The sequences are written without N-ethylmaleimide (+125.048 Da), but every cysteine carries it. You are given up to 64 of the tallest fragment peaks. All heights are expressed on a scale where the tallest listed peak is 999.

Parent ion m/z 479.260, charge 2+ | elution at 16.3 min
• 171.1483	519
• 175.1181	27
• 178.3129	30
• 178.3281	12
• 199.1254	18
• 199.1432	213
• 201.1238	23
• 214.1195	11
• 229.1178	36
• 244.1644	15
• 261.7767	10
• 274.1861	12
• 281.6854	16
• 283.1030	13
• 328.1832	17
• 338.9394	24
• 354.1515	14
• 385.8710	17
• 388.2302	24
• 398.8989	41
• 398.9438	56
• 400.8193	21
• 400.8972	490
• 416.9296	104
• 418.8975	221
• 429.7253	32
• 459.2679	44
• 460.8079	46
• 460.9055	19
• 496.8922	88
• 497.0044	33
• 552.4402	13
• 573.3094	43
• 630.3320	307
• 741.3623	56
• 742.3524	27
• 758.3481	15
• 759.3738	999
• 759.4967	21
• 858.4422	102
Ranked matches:
- VVEGNANVR - almost certain
Molecular formula: C39H68N14O14; Cleavages seen: 8 of 8; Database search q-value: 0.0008; Observed mass: 956.505 Da
Assignments:
* 171.15 = a2
* 175.12 = y1
* 199.14 = b2
* 201.12 = int VE-CO
* 214.12 = int NV
* 229.12 = int VE
* 274.19 = y2
* 328.18 = b3
* 388.23 = y3
* 429.73 = y8++
* 459.27 = y4
* 573.31 = y5
* 630.33 = y6
* 741.36 = y7-H2O
* 742.35 = y7-NH3
* 759.37 = y7
* 858.44 = y8

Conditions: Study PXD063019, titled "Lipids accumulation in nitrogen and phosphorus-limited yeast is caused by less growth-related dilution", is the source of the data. Species listed for the study: Yarrowia lipolytica and Rhodotorula toruloides. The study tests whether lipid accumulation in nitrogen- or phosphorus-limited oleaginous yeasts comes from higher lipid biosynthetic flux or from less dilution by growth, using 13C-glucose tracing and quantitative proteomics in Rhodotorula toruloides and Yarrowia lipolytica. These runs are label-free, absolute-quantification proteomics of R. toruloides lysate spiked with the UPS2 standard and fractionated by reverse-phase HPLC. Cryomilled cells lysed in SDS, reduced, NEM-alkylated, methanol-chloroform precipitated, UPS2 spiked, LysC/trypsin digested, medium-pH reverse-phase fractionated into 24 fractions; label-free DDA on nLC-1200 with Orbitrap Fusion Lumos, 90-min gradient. Sample details: strain: IFO0880; material: cells; method: label-free data-dependent acquisition, Orbitrap Fusion Lumos. The digesting enzyme was trypsin. Fragmentation: HCD.